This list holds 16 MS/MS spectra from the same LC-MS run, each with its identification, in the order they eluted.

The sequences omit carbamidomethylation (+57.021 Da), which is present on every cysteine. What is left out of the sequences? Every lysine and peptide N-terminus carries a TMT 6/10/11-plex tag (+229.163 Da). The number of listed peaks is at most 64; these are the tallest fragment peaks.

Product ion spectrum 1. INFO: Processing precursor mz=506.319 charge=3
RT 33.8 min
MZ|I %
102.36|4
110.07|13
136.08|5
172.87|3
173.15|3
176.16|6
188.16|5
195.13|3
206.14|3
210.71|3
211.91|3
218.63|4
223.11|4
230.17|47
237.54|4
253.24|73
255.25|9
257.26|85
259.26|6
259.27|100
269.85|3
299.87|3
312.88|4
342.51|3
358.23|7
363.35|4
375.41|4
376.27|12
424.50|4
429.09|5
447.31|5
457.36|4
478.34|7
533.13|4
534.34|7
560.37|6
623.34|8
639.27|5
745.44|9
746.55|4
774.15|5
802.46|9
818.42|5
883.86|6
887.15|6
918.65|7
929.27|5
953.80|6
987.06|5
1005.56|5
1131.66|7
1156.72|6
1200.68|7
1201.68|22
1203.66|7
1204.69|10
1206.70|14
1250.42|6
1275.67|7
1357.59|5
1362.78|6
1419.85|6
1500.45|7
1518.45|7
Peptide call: QKGPNSAK (90%)
Modifications: only the fixed ones; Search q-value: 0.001; Organism: Mytilus galloprovincialis
Identified fragments:
tag ion: 230.17
b1: 358.23
y1: 376.27
y2: 447.31
y3: 534.34
y5: 745.44
y6: 802.46

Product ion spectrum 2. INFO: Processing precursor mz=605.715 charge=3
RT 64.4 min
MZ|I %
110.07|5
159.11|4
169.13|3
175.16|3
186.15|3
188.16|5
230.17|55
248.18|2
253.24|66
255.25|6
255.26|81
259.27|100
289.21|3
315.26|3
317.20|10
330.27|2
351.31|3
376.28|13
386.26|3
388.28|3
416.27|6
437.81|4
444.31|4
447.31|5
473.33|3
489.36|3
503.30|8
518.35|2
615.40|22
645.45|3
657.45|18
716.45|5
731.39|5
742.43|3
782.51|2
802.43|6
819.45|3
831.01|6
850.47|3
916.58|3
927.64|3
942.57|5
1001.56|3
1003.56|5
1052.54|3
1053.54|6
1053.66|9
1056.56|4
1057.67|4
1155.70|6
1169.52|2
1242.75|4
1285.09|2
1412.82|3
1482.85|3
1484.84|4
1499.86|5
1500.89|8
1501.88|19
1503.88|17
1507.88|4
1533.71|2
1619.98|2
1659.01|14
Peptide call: SVSPAAKTPAAK (90%)
Modifications: only the fixed ones; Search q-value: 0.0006; Organism: Mytilus galloprovincialis
Identified fragments:
tag ion: 230.17
a1: 289.21
b1: 317.20
y1: 376.28
a2: 388.28
b2: 416.27
y2: 447.31
b3: 503.30
y3: 518.35
y4: 615.40
y5: 716.45
b6: 742.43

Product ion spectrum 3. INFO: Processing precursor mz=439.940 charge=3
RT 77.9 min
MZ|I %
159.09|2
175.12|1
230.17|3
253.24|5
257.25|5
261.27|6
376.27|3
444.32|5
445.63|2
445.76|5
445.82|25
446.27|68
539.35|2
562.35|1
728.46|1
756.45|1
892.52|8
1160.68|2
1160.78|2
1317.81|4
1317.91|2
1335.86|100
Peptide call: RLGAEWK (90%)
Modifications: only the fixed ones; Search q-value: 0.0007
Identified fragments:
W immonium: 159.09
tag ion: 230.17
y1: 376.27
b3-NH3: 539.35
y2: 562.35
a5: 728.46
b5: 756.45
p: 1317.81

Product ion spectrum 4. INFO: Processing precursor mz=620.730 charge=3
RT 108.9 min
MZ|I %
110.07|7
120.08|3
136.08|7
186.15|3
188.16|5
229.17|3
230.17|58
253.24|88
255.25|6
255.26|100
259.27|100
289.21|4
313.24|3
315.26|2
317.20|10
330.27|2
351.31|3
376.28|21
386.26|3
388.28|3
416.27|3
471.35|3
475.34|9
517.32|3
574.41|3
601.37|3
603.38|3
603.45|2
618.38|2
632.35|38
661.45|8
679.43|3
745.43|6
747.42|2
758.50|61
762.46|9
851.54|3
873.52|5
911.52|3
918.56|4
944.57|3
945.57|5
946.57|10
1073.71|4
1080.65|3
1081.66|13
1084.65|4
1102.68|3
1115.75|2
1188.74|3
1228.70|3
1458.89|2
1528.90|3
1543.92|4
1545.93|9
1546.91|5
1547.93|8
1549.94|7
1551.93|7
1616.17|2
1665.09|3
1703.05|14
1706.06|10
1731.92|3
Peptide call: SVTDLKPSVVK (99%)
Modifications: only the fixed ones; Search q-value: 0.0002; Organism: Mytilus galloprovincialis
Identified fragments:
tag ion: 230.17
a1: 289.21
b1: 317.20
y1: 376.28
a2: 388.28
b2: 416.27
y2: 475.34
b3: 517.32
y3: 574.41
b4: 632.35
y4: 661.45
b5: 745.43
y5: 758.50
b6: 1102.68
y6: 1115.75

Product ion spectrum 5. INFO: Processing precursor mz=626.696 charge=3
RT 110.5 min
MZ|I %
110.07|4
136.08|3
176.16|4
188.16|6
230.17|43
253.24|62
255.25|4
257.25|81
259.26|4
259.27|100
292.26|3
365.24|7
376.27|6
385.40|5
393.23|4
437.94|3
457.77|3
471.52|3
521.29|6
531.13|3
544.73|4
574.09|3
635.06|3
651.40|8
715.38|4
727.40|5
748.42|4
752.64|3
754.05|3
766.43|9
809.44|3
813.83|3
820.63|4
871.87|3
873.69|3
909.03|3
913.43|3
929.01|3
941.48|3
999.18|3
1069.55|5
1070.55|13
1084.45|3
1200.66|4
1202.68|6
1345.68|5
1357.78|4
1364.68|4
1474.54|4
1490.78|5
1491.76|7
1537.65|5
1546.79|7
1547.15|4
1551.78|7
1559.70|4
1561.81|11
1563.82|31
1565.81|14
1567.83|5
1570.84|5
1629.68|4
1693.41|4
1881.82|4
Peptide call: YQSFKDFQK (90%)
Modifications: only the fixed ones; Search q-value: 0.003; Organism: Mytilus galloprovincialis
Identified fragments:
Y immonium: 136.08
tag ion: 230.17
a1: 365.24
y1: 376.27
b1: 393.23
b2: 521.29
y3: 651.40
y4-H2O: 748.42
y4: 766.43
y7: 1357.78

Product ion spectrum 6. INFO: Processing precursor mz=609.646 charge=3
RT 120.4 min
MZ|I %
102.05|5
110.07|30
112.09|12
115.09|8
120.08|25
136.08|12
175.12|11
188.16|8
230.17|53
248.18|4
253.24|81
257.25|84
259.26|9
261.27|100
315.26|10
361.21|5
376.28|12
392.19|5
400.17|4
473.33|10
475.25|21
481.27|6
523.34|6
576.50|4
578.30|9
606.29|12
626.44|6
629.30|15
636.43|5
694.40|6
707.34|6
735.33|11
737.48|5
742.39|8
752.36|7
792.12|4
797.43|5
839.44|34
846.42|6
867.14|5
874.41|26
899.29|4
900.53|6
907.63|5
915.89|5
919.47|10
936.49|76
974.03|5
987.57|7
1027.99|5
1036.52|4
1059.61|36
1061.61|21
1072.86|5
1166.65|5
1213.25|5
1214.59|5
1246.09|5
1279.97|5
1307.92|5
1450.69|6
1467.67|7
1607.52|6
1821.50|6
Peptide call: MNMERPPIGYFSR (99%)
Modifications: only the fixed ones; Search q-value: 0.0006; Organism: Mytilus galloprovincialis
Identified fragments:
E immonium: 102.05
R-NH3 immonium: 112.09
F immonium: 120.08
Y immonium: 136.08
y1: 175.12
tag ion: 230.17
b1: 361.21
y3-NH3: 392.19
b2: 475.25
a3: 578.30
b3: 606.29
y5: 629.30
a4: 707.34
b4: 735.33
y6: 742.39
y7: 839.44
b5-NH3: 874.41
y8-NH3: 919.47
y8: 936.49

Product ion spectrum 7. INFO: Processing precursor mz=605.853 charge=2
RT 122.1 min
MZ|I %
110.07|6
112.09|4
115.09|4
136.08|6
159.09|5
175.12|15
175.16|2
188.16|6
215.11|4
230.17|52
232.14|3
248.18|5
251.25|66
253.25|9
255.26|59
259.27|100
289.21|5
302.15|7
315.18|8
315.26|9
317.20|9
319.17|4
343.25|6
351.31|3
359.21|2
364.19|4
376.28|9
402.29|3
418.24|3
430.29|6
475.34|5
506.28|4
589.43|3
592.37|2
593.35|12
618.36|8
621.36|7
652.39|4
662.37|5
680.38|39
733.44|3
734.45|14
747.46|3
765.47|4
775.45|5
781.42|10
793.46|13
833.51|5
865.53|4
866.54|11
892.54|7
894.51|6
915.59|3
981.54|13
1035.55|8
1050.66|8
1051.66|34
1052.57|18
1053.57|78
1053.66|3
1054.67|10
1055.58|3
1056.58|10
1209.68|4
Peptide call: SLYSIVSGR (99%)
Modifications: only the fixed ones; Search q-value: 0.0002
Identified fragments:
R-NH3 immonium: 112.09
Y immonium: 136.08
y1: 175.12
y2-NH3: 215.11
tag ion: 230.17
y2: 232.14
a1: 289.21
y3-NH3: 302.15
b1: 317.20
y3: 319.17
int LYS: 364.19
a2: 402.29
y4: 418.24
b2: 430.29
b3: 593.35
y6: 618.36
a4: 652.39
b4-H2O: 662.37
b4: 680.38
a5: 765.47
b5-H2O: 775.45
y7: 781.42
b5: 793.46
b6: 892.54
y8: 894.51

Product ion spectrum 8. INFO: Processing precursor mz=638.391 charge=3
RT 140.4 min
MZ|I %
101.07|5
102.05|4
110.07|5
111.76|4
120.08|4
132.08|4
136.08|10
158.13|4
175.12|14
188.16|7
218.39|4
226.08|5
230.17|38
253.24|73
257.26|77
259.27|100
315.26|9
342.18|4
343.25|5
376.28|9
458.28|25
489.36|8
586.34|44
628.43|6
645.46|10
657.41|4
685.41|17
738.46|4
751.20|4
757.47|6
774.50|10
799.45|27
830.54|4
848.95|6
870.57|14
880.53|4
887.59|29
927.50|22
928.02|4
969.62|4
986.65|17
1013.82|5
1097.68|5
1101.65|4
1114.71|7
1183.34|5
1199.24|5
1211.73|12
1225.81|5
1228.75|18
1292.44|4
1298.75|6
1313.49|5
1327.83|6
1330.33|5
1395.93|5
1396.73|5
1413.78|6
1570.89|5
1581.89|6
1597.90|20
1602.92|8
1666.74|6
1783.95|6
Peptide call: IDQVNQVLELKR (99%)
Modifications: only the fixed ones; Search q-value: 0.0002; Organism: Mytilus galloprovincialis
Identified fragments:
Q immonium: 101.07
E immonium: 102.05
y1: 175.12
tag ion: 230.17
a1: 315.26
int QVN: 342.18
b1: 343.25
b2: 458.28
b3: 586.34
y3-NH3: 628.43
y3: 645.46
a4: 657.41
b4: 685.41
y4-NH3: 757.47
y4: 774.50
b5: 799.45
y5-NH3: 870.57
y5: 887.59
b6: 927.50
y6-NH3: 969.62
y6: 986.65
y7-NH3: 1097.68
y7: 1114.71
y8-NH3: 1211.73
y8: 1228.75
y9: 1327.83
y11: 1570.89

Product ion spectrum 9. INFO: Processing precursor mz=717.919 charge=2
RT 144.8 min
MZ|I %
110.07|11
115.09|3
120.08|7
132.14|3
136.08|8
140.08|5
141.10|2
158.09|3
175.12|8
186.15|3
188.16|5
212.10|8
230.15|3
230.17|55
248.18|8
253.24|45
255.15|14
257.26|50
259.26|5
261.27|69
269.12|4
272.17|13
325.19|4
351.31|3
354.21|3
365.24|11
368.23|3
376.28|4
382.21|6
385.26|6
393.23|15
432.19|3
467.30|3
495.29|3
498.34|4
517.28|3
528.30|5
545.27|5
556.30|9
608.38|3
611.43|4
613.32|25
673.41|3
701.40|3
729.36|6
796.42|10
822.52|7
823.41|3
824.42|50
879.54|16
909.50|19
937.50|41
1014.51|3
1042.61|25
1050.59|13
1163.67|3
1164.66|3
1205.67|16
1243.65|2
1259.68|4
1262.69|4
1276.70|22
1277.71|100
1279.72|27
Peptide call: YYGPNLILPR (99%)
Modifications: only the fixed ones; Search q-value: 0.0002; Organism: Mytilus galloprovincialis
Identified fragments:
Y immonium: 136.08
y1-NH3: 158.09
y1: 175.12
tag ion: 230.17
y2-NH3: 255.15
int GPN: 269.12
y2: 272.17
int PNL: 325.19
a1: 365.24
y3-NH3: 368.23
int GPNL: 382.21
y3: 385.26
b1: 393.23
int YGPN: 432.19
y4: 498.34
a2: 528.30
b2: 556.30
y5: 611.43
b3: 613.32
a5: 796.42
y7: 822.52
b5: 824.42
y8: 879.54
a6: 909.50
b6: 937.50
y9: 1042.61
b7: 1050.59
b8: 1163.67

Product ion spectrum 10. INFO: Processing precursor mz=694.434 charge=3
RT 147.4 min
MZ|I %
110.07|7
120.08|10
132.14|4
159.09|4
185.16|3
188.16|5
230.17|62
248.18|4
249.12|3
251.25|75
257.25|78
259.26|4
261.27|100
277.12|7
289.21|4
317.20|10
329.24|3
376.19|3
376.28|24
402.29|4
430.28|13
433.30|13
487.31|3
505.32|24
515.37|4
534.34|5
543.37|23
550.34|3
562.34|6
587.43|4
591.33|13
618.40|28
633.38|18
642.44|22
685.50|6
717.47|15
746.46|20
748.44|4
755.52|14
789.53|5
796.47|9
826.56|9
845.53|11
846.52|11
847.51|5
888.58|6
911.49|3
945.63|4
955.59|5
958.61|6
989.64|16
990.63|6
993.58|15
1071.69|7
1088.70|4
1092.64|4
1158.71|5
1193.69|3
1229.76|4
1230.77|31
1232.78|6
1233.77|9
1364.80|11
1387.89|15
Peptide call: KTTVTVFEVLEK (99%)
Modifications: only the fixed ones; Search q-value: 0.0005; Organism: Mytilus galloprovincialis
Identified fragments:
F immonium: 120.08
tag ion: 230.17
int VFE: 376.19
y1: 376.28
y2-H2O: 487.31
y2: 505.32
b1: 587.43
y3: 618.40
y4: 717.47
b3: 789.53
y5: 846.52
b4: 888.58
b5: 989.64
y6: 993.58
b6-NH3: 1071.69
b6: 1088.70
y7: 1092.64
y8: 1193.69
b8: 1364.80

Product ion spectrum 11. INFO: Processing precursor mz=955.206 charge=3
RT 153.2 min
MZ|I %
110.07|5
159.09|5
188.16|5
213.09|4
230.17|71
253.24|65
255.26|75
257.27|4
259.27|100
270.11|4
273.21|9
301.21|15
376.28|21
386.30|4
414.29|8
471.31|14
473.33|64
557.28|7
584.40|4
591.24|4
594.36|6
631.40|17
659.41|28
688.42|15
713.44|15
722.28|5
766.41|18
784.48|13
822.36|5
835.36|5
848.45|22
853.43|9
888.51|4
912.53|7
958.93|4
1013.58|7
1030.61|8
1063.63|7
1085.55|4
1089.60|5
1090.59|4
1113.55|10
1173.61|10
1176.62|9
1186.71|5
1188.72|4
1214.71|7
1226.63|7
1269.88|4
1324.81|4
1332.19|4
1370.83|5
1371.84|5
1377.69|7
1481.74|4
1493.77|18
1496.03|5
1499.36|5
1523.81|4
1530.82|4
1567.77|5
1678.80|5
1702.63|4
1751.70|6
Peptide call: ALGIEAQTKPGYSGEMIWPK (99%)
Modifications: only the fixed ones; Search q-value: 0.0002; Organism: Mytilus galloprovincialis
Identified fragments:
W immonium: 159.09
tag ion: 230.17
a1: 273.21
b1: 301.21
y1: 376.28
a2: 386.30
b2: 414.29
b3: 471.31
y2: 473.33
b4: 584.40
int PGYSGE: 591.24
y3: 659.41
b5: 713.44
b6: 784.48
b7: 912.53
b8: 1013.58
y7: 1089.60
y8: 1176.62
b9: 1370.83
y11: 1493.77

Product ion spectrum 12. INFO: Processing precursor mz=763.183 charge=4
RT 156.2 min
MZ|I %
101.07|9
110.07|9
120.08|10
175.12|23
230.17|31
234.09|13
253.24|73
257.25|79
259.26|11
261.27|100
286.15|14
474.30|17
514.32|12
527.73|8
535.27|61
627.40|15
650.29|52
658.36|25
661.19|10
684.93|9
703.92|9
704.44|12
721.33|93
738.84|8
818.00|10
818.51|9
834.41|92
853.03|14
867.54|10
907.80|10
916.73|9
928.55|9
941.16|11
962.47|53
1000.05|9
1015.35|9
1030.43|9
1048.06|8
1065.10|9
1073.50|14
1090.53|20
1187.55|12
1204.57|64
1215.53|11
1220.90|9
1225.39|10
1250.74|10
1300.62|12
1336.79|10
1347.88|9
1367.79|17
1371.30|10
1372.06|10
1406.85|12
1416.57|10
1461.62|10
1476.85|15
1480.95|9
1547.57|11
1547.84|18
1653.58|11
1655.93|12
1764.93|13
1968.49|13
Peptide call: KKAEFDINVLNQQLADMTQR (90%)
Modifications: only the fixed ones; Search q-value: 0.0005; Organism: Mytilus galloprovincialis
Identified fragments:
Q immonium: 101.07
F immonium: 120.08
y1: 175.12
tag ion: 230.17
y2-NH3: 286.15
y4: 535.27
y5: 650.29
y6: 721.33
y7: 834.41
y8: 962.47
y9-NH3: 1073.50
y9: 1090.53
y10-NH3: 1187.55
y10: 1204.57
b6: 1406.85

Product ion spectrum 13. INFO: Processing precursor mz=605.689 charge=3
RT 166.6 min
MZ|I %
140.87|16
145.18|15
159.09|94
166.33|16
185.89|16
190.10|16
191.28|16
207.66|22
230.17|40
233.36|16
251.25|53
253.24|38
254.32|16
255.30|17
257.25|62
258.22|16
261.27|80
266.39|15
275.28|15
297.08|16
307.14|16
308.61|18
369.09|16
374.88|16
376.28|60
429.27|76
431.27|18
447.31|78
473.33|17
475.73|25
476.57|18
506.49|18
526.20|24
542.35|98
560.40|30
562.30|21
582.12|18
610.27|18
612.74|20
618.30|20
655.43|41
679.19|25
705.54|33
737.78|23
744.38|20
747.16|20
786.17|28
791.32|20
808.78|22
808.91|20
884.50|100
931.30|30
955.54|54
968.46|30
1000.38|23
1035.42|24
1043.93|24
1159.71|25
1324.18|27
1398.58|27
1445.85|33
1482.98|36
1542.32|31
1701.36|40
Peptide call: AQIINDAWNLAK (99%)
Modifications: only the fixed ones; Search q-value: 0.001
Identified fragments:
W immonium: 159.09
tag ion: 230.17
y1: 376.28
b2: 429.27
y2: 447.31
b3: 542.35
y3: 560.40
b4: 655.43
b6: 884.50
b7: 955.54

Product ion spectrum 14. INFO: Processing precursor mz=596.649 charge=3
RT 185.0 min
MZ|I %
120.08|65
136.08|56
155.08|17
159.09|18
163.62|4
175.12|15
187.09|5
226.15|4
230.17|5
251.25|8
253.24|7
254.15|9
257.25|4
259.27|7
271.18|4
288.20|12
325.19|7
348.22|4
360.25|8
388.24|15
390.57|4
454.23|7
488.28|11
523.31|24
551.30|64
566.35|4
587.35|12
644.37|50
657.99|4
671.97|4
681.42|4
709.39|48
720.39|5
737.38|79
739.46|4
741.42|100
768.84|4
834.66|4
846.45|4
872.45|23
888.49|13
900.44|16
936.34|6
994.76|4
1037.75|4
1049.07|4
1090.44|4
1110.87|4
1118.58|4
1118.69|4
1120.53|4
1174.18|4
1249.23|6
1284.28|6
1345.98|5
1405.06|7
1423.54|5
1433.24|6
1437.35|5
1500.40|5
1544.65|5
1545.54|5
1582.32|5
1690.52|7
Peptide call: GTYWYFPGVAELR (99%)
Modifications: only the fixed ones; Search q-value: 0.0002; Organism: Mytilus galloprovincialis
Identified fragments:
F immonium: 120.08
Y immonium: 136.08
int PG: 155.08
W immonium: 159.09
y1: 175.12
tag ion: 230.17
int PGV: 254.15
y2-NH3: 271.18
y2: 288.20
int PGVA: 325.19
a2: 360.25
b2: 388.24
int PGVAE: 454.23
y4: 488.28
a3: 523.31
b3: 551.30
y5: 587.35
y6: 644.37
a4: 709.39
b4: 737.38
y7: 741.42
a5: 872.45
y8: 888.49
b5: 900.44

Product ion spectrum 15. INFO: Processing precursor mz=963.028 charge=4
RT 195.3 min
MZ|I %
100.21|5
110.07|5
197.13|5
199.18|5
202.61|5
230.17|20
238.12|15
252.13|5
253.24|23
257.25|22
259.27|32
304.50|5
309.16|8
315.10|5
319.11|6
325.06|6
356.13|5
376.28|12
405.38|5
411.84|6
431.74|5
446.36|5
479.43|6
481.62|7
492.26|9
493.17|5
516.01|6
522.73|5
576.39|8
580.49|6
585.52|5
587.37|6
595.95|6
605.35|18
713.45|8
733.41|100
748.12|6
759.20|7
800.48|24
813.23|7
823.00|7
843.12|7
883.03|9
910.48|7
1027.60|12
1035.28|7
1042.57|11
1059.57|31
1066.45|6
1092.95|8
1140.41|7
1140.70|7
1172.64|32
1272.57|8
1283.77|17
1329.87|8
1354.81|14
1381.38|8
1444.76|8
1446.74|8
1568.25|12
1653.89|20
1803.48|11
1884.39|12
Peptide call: DFIQPASALIAASNAANPTIGDQAAALNLSHTVK (90%)
Modifications: only the fixed ones; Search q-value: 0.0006; Organism: Mytilus galloprovincialis
Identified fragments:
H immonium: 110.07
tag ion: 230.17
y1: 376.28
b2: 492.26
y3: 576.39
b3: 605.35
y4: 713.45
b4: 733.41
y5: 800.48
y7: 1027.60
b8: 1059.57
y8: 1140.70
b9: 1172.64
y14: 1653.89

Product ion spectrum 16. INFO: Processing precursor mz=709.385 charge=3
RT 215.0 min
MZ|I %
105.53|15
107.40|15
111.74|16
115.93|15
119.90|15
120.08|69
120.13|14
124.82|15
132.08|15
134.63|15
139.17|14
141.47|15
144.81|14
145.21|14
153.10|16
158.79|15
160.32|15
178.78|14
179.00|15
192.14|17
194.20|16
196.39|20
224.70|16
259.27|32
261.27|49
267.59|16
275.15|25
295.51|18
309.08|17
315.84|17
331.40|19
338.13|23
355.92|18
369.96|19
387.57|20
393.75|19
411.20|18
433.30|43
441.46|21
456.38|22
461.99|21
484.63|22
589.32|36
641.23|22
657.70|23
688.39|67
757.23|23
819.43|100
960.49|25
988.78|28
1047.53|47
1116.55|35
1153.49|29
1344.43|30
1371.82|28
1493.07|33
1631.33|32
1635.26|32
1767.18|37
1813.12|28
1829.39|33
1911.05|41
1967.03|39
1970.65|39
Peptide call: IMDVMLDSFNQGLGK (90%)
Modifications: only the fixed ones; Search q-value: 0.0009; Organism: Mytilus galloprovincialis
Identified fragments:
F immonium: 120.08
y2: 433.30
b3: 589.32
b4: 688.39
b5: 819.43
b7: 1047.53
b8-H2O: 1116.55

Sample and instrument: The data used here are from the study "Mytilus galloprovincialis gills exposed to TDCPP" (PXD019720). Organism: Mytilus galloprovincialis. Sample conditions: run type: fraction series; material: gills; mixed conditions: control, solvent control (acetone) and TDCPP 10 µg/L at 7 and 28 days; extract: high pH reversed-phase peptide fraction; fraction: fraction 7. Enzymatic digestion was performed using trypsin. Tandem mass spectra were obtained on LTQ Orbitrap Elite.